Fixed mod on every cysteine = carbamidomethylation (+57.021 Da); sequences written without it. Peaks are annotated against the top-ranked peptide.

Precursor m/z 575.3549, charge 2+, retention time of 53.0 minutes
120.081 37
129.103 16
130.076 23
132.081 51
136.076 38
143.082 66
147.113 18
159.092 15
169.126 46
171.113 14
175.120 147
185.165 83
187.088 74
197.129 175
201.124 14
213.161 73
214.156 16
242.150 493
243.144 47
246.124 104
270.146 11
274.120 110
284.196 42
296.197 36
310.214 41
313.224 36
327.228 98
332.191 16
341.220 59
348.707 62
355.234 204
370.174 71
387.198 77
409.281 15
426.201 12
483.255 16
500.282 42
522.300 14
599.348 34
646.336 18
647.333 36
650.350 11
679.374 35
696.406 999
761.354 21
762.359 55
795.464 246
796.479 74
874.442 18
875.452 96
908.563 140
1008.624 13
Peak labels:
| m/z | ion |
|---|---|
| 143.082 | b2 |
| 171.113 | internal AV |
| 175.120 | y1 |
| 185.165 | internal VI-CO |
| 197.129 | internal VP |
| 213.161 | internal VI |
| 214.156 | a3 |
| 242.150 | b3 |
| 284.196 | internal AVI |
| 296.197 | internal VPV |
| 310.214 | internal IVP |
| 348.707 | y6++ |
| 355.234 | b4 |
| 370.174 | y3-NH3 |
| 387.198 | y3 |
| 409.281 | internal VIVP |
| 483.255 | y4-NH3 |
| 500.282 | y4 |
| 599.348 | y5 |
| 679.374 | y6-NH3 |
| 696.406 | y6 |
| 795.464 | y7 |
| 908.563 | y8 |
Candidate peptides: {"AAVIVPVLPDR": "99%"}
Mods: none; Intensity explained: 73%; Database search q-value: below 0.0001; Species: Brucella abortus; Stretches of unproven order: P9-D10

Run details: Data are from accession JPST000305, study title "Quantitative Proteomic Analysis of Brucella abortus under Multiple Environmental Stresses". The origin of the sample is Brucella abortus. Conditions of this sample: strain: 104-M; material: cells. Protein digestion was performed with trypsin. MS/MS acquired on Q Exactive.